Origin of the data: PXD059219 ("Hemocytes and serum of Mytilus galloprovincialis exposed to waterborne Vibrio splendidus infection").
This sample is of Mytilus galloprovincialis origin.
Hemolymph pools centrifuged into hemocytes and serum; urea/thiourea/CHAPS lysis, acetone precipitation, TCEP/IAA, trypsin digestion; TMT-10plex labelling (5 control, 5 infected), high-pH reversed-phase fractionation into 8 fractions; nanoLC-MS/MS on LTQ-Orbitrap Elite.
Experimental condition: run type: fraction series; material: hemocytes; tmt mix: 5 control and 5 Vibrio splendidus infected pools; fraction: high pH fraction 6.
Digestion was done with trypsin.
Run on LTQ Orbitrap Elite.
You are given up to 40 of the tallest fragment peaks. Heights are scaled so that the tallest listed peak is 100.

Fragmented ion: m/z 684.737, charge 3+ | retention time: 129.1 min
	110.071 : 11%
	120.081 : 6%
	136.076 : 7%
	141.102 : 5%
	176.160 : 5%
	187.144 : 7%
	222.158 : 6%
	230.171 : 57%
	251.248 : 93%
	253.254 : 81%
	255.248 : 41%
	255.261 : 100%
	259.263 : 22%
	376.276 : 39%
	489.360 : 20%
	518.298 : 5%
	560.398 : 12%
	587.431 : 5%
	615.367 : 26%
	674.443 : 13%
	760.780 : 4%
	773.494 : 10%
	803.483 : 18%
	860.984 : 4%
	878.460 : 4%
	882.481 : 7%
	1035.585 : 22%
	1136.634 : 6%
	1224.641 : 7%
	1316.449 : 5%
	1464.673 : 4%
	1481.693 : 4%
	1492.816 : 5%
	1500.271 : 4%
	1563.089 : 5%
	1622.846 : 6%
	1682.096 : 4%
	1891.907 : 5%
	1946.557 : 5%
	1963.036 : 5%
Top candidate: [+229.1629]-K[+229.1629]ADFDTLENALK[+229.1629]
Confidence: secure, 99%
Modified residues: a TMT 6/10/11-plex tag on the N-terminus, a TMT 6/10/11-plex tag on K1 and a TMT 6/10/11-plex tag on K12
Monoisotopic mass: 2051.1871 Da
Matched intensity: 31%
Precursor neutral mass: 2051.189 Da
Residues whose order the peaks leave open: A2-D3, F4-D5
Peaks accounted for:
m/z 230.171: whole tag
m/z 376.276: y1
m/z 1035.585: b5
m/z 489.360: y2
m/z 803.483: y5
m/z 674.443: y4
m/z 560.398: y3
m/z 773.494: b3
m/z 120.081: imm F
m/z 1136.634: b6
m/z 587.431: b1
m/z 1492.816: b9
m/z 518.298: b5^2